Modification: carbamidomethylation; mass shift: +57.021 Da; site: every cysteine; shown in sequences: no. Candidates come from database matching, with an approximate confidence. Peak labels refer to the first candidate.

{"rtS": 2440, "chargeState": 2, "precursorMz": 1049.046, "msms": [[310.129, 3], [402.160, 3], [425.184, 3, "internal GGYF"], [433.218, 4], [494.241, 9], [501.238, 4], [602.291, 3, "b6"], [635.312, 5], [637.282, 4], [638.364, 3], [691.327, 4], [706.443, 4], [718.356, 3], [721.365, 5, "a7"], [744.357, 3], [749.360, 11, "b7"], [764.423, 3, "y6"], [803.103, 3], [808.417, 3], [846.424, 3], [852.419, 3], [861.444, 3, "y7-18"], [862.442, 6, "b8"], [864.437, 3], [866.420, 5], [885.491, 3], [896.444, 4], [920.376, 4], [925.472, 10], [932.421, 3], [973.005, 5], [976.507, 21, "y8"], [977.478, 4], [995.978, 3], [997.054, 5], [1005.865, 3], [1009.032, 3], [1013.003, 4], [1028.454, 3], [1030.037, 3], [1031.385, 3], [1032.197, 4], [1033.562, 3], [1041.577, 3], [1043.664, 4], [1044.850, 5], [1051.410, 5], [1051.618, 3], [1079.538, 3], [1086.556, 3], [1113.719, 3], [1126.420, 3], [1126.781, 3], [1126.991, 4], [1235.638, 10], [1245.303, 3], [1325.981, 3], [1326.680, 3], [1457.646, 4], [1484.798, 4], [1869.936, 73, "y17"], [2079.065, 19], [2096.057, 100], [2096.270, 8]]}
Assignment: LNPGGYFIGTTPN(deam)SFELIR (75%) or other (25%)
Observed mass: 2096.077 Da

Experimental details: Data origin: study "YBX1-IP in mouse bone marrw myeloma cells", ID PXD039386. The sample analysed here came from Mus musculus. Recorded for this sample: material: bone marrow myeloma cells; treatment: immunoprecipitation with anti-YBX1 antibody; extract: YBX1 immunoprecipitate, in-gel trypsin digest. Cleavage enzyme: trypsin. MS/MS on Q Exactive HF, fragmentation by CID.